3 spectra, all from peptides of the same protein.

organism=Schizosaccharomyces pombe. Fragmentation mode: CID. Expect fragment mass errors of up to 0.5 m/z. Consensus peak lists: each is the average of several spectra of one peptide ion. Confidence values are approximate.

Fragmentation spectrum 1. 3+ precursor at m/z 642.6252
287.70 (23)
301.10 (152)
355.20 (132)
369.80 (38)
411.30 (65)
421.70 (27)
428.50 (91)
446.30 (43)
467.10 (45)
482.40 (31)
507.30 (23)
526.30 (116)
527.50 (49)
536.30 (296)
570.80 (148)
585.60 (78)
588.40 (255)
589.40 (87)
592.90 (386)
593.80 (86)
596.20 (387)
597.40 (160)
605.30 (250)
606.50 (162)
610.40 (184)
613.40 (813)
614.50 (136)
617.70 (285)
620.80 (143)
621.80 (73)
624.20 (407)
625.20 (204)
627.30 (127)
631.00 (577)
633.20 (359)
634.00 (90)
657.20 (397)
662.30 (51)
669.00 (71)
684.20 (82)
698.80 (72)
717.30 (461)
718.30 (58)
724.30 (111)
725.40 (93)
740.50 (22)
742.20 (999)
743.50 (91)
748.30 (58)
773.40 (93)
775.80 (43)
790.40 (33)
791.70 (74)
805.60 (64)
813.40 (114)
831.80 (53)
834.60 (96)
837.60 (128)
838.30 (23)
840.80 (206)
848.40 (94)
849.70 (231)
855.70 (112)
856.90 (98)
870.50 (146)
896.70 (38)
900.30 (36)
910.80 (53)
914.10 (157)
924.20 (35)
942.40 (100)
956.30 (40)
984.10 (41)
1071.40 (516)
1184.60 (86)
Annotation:
301.10 y(3) +GPK
526.30 y(5) +PQ
613.40 y(6) +S
742.20 y(7) +E
428.50 y(8)++ +I
605.30 y(11)++ +PQE
849.70 y(15)++
914.10 y(16)++ +E
588.40 b(5)
717.30 b(6) +E
942.40 b(8) +PQ
1071.40 b(9) +E
536.30 b(9)++
1184.60 b(10) +I
592.90 b(10)++
657.20 b(11)++ +E
813.40 b(14)++ +SPQ
411.30 y(4)-H2O
724.30 y(7)-H2O
740.50 b(13)-H2O++
589.40 b(5) iso1
614.50 y(6) iso1
718.30 b(6) iso1
Match: VEEDDEPQEIESPQGPK
Confidence in the match: very high
Other contenders: none

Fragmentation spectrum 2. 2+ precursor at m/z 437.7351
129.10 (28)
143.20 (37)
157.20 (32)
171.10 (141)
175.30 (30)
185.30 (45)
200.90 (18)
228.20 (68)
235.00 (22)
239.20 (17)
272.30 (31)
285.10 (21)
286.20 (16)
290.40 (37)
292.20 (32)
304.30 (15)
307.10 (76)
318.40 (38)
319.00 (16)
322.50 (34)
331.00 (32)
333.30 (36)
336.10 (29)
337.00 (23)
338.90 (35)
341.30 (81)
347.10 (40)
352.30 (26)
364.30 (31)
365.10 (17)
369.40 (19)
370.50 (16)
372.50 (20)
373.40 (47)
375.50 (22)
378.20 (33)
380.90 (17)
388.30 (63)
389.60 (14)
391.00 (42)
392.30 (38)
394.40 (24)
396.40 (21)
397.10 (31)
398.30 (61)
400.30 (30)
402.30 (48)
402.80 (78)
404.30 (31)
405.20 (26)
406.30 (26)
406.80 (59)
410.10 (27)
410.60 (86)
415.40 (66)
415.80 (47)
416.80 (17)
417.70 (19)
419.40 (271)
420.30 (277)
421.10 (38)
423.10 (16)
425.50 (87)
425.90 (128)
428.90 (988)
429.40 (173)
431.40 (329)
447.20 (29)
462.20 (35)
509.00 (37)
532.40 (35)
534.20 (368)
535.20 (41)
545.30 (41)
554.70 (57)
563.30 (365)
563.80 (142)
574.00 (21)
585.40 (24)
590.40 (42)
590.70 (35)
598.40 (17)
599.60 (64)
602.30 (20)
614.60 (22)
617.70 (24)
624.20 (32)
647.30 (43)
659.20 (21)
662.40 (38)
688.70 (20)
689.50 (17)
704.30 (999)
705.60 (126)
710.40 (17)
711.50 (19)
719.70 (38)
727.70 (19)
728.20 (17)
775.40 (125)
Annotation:
333.30 y(3) +GEK
447.20 y(4) +N
534.20 y(5) +S
647.30 y(6) +L
704.30 y(7) +G
775.40 y(8) +A
171.10 b(2) +VA
228.20 b(3) +G
341.30 b(4) +L
143.20 a(2)
428.90 precursor-H2O++
535.20 y(5) iso1
Match: VAGLSNGEK
Confidence in the match: very high
Other contenders: none

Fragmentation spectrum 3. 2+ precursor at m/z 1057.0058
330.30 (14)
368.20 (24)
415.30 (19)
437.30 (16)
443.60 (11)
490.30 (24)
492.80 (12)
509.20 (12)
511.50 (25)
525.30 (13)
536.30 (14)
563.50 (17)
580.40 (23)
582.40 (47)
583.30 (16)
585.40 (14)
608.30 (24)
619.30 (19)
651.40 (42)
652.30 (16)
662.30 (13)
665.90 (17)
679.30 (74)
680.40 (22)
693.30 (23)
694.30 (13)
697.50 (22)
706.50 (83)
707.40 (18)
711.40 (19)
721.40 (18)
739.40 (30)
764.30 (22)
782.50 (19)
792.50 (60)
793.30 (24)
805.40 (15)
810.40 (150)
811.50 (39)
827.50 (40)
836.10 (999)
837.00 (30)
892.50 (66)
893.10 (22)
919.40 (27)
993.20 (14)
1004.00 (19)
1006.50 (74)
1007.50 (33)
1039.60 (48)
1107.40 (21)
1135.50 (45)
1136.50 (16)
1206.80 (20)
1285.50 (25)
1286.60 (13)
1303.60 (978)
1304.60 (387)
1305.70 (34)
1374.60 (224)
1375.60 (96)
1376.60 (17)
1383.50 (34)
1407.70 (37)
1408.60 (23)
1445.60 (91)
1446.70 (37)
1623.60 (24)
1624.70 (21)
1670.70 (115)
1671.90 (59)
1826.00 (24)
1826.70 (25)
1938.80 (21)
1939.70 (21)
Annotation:
490.30 y(4)
619.30 y(5) +E
706.50 y(6) +S
805.40 y(7) +V
919.40 y(8) +N
1006.50 y(9) +S
1135.50 y(10) +E
1303.60 y(12) +PA
1374.60 y(13) +A
1445.60 y(14) +A
1670.70 y(16) +PQ
836.10 y(16)++
892.50 y(17)++ +I
739.40 b(7)
810.40 b(8) +A
1107.40 b(11) +PAE
1407.70 b(14) +SNV
1623.60 b(16) +SE
1938.80 b(19) +SDL
1285.50 y(12)-H2O
651.40 b(6)-NH3
792.50 b(8)-H2O
652.30 b(6)-NH3 iso1
707.40 y(6) iso1
811.50 b(8) iso1
1136.50 y(10) iso1
1304.60 y(12) iso1
1375.60 y(13) iso1
1408.60 b(14) iso1
1446.70 y(14) iso1
1624.70 b(16) iso1
1939.70 b(19) iso1
Match: VDDIPQAAPAESNVSESDLR
Confidence in the match: very high
Other contenders: none

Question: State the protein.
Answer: Eukaryotic translation initiation factor 5B (SPAC56F8.03, Q10251).

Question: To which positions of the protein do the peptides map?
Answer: VEEDDEPQEIESPQGPK (116-132), VAGLSNGEK (339-347), VDDIPQAAPAESNVSESDLR (464-483).

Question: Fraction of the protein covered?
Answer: 4% (46 of 1079 residues).